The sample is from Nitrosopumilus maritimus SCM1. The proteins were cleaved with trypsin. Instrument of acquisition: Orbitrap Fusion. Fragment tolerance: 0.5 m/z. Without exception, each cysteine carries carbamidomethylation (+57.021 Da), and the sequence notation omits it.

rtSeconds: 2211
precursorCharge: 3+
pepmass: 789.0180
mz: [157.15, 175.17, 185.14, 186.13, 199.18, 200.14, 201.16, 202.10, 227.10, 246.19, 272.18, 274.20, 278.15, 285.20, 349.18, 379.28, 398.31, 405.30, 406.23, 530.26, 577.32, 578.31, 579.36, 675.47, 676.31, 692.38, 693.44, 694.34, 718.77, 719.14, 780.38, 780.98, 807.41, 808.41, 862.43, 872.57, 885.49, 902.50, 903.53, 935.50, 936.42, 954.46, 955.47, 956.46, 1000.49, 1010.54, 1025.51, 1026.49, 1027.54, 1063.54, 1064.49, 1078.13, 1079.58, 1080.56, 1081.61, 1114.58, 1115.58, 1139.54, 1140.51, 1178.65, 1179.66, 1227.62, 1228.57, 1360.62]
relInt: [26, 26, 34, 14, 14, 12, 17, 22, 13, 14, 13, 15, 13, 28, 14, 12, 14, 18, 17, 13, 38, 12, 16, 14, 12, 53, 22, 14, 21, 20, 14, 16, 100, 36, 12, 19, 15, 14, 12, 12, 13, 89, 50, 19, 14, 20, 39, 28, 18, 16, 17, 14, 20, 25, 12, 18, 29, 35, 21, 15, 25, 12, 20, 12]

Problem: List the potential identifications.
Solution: IASIEEYEAGYNAFDDGDMVR
Conf.: 99%
Close rivals: none found

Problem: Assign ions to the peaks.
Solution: 157.15 (a2 or y1-H2O) | 175.17 (y1) | 185.14 (b2) | 272.18 (b3) | 274.20 (y2) | 405.30 (y3) | 577.32 (y5) | 578.31 (y5 isotope) | 692.38 (y6) | 693.44 (y6 isotope) | 807.41 (y7) | 808.41 (y7 isotope) | 935.50 (b8) | 936.42 (y8-H2O) | 954.46 (y8) | 955.47 (y8 isotope) | 1025.51 (y9) | 1026.49 (y9 isotope) | 1063.54 (b10) | 1139.54 (y10) | 1140.51 (y10 isotope)

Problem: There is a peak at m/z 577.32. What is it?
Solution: m/z 577.32 is identified as y5, representing the last 5 residues (GDMVR), charge 1+.